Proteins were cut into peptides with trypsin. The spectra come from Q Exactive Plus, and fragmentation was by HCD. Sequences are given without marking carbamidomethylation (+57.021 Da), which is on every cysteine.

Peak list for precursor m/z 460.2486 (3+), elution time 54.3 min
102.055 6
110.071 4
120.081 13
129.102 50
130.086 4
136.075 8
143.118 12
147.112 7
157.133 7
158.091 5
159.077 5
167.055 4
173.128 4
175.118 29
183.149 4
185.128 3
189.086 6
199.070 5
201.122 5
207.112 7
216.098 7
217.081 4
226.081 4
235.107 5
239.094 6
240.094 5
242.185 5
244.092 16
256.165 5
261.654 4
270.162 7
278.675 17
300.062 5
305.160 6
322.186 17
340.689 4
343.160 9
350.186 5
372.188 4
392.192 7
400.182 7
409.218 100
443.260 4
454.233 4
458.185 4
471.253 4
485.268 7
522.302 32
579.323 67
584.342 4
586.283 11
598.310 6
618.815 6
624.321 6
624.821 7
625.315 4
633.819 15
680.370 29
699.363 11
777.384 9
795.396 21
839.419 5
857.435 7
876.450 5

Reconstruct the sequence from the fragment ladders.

The precursor is at m/z 460.2486, its charge is 3+, and its neutral mass is 1377.724 Da.

y series, reading in from the C-terminus, initial value water plus a proton (19.018):
y1 175.118: +156.100 = R
y2 322.186: +147.068 = F
y3 409.218: +87.032 = S
y4 522.302: +113.084 = L/I
y5 579.323: +57.021 = G
y6 680.370: +101.047 = T
y7 795.396: +115.026 = D
What is left from the last y ion to MH+: 583.34 = an unassigned stretch

The b series goes from the N-terminus, and its starting value is a proton (1.007):
b2 242.185: +241.178 = a gap, perhaps K + L/I
b4 485.268: +243.083 = a gap, perhaps D + Q, or E + N, or G + W
b5 584.342: +99.074 = V
b6 699.363: +115.021 = D
b8 857.435: +158.072 = a gap, perhaps A + S, or G + T

Putting the steps together: <gap 241.178><gap 243.083>VDTGLSFR. This is not a full sequence. Any L could be I.

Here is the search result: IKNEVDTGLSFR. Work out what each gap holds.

IK accounts for the 241.178 gap (calc. 241.179).
NE accounts for the 243.083 gap (calc. 243.086).
Calculated mass 1377.725 Da; observed 1377.724 Da.

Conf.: good, 95%
Matched peaks:
  102.055 Imm-E
  120.081 Imm-F
  158.091 y1-17
  159.077 TG internal
  173.128 LS-28 internal
  175.118 y1
  189.086 DT-28 internal
  199.070 DT-18 internal
  201.122 LS internal
  207.112 SF-28 internal
  216.098 NE-28 internal
  217.081 DT internal
  226.081 NE-18 internal
  235.107 SF internal
  242.185 b2
  244.092 NE internal
  261.654 y4(2+)
  305.160 y2-17
  322.186 y2
  340.689 y6(2+)
  343.160 NEV internal
  350.186 b6(2+)
  372.188 KNE internal
  392.192 y3-17
  409.218 y3
  458.185 NEVD internal
  471.253 KNEV internal
  485.268 b4
  522.302 y4
  579.323 y5
  584.342 b5
  624.321 y11-18(2+)
  624.821 y11-18(2+) iso1
  680.370 y6
  699.363 b6
  777.384 y7-18
  795.396 y7
  839.419 b8-18
  857.435 b8
  876.450 y8-18